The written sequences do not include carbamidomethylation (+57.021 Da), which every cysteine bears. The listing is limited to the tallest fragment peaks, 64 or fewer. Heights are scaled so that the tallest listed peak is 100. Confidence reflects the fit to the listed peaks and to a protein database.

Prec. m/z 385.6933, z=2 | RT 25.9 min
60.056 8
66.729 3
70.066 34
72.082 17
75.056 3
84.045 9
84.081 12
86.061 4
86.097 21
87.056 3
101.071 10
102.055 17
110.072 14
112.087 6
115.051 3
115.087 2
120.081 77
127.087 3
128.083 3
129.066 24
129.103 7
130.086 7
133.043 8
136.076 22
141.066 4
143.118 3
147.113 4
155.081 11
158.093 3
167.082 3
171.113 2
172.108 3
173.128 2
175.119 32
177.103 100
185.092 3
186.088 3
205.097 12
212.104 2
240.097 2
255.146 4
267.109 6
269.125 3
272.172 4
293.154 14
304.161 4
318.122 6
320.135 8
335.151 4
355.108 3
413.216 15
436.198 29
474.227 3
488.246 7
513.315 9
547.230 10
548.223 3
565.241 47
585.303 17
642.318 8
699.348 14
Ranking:
* QGEPSPR: 0.70
* QGPESPR: 0.10
* something else: 0.20
Measured neutral mass: 769.372 Da
Peak assignments (first sequence): 70.066 (immonium P), 175.119 (y1), 102.055 (immonium E), 585.303 (y5), 293.154 (y5²⁺), 101.071 (a1), 84.045 (immonium E-H2O), 642.318 (y6), 112.087 (immonium R-NH3), 255.146 (y2-NH3), 272.172 (y2), 186.088 (b2), 158.093 (a2)

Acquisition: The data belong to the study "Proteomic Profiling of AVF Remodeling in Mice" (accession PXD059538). Organism(s): Mus musculus. Sample conditions: material: inferior vena cava tissue; time: postoperative day 7. Digest: trypsin. Which instrument? Q Exactive HF.